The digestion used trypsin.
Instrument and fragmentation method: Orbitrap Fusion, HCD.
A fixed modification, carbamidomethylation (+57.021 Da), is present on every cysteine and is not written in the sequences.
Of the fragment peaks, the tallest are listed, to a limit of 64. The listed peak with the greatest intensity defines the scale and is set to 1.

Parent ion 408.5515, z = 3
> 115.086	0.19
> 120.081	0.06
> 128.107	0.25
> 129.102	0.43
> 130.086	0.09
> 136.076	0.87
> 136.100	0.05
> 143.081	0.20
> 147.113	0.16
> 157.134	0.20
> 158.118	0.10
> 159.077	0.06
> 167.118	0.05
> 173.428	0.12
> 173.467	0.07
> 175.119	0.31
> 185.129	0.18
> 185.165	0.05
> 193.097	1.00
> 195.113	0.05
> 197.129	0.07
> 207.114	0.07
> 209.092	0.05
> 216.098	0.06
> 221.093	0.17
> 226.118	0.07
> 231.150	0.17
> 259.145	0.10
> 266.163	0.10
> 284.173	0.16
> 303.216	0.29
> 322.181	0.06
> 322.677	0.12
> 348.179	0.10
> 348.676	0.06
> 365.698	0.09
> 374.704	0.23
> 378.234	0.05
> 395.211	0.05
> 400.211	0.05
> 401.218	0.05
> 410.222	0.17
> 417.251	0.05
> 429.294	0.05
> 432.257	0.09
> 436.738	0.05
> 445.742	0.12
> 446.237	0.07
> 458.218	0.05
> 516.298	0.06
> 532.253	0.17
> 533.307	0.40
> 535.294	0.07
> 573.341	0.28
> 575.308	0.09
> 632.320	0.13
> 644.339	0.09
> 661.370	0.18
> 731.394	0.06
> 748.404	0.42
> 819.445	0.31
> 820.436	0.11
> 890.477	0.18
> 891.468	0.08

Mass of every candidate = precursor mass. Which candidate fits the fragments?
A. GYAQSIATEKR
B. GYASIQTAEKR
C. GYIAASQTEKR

C; GYIAASQTEKR. Count the b and y ions that match: 5 for A, 4 for B and 12 for C.

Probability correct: 0.99
Peaks accounted for:
115.086	int. AA-28
136.076	imm. Y
143.081	int. AA
157.134	int. IA-28
159.077	int. AS
175.119	y1
185.129	int. IA
193.097	a2
216.098	int. SQ
221.093	b2
303.216	y2
322.181	y5-18^2
322.677	y5-17^2
365.698	y6-18^2
374.704	y6^2
401.218	y7-18^2
410.222	y7^2
432.257	y3
436.738	y8-18^2
445.742	y8^2
533.307	y4
575.308	y10-17^2
644.339	y5-17
661.370	y5
748.404	y6
819.445	y7
890.477	y8